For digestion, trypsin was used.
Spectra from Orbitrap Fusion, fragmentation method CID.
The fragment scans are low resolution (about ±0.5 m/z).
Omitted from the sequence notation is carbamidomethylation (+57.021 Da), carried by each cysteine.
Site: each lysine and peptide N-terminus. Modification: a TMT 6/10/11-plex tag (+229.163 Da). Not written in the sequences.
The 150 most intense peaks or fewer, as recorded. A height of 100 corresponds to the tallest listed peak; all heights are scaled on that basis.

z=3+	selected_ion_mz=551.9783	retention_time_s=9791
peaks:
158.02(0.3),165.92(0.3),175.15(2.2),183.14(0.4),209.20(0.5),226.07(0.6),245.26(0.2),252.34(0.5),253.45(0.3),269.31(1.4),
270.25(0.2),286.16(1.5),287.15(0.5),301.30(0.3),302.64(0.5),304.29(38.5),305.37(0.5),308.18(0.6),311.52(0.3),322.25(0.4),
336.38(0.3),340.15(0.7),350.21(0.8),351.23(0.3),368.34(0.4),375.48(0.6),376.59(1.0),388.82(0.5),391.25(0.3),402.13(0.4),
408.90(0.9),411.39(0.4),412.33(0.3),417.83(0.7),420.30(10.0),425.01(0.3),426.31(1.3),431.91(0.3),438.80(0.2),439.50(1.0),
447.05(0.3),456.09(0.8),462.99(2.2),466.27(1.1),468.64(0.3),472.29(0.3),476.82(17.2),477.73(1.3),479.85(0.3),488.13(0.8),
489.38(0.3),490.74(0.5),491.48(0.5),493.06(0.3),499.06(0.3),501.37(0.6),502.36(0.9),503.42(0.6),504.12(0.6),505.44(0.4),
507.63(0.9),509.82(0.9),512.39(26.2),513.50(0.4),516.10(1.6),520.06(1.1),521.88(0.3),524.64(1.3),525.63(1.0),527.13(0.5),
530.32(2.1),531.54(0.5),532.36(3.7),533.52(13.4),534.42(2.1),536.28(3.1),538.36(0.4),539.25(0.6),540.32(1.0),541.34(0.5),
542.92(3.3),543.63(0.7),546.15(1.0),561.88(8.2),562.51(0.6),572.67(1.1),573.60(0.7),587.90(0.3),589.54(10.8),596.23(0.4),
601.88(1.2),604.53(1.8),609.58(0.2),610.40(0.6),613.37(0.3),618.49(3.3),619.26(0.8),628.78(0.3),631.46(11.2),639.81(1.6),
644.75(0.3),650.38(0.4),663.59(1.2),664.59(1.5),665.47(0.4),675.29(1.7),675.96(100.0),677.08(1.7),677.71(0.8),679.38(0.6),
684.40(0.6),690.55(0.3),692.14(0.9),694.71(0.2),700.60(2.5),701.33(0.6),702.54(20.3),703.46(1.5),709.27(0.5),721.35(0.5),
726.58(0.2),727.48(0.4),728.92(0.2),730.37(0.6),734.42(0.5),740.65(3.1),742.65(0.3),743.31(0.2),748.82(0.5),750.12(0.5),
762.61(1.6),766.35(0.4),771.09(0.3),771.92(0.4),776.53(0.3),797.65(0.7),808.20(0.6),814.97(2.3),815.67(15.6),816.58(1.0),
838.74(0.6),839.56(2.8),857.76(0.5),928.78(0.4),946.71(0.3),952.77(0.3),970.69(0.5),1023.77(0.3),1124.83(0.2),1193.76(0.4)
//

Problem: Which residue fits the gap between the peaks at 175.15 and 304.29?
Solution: The spacing comes out at 129.14. That corresponds to glutamate (E), residue mass 129.04.

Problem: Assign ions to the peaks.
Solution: y1 +R 175.15; y2 +E 304.29; y4 +ID 532.36; y5 +V 631.46; y7 +HA 839.56; y7²⁺ 420.30; y9²⁺ +II 533.52; b3 +MLD 589.54; b5 +II 815.67; b7²⁺ +HA 512.39; b8²⁺ +V 561.88; b9²⁺ +I 618.49; b10²⁺ +D 675.96; b11²⁺ +E 740.65; y8²⁺ or b6²⁺ 476.82; y6 or b4 702.54; b5 iso1 816.58

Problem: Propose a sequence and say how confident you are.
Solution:
1) MLDIIHAVIDER (very high, 99%)

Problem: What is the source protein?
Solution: Propionyl-CoA carboxylase beta chain, mitochondrial (Pccb, Q99MN9), residues 318 to 329.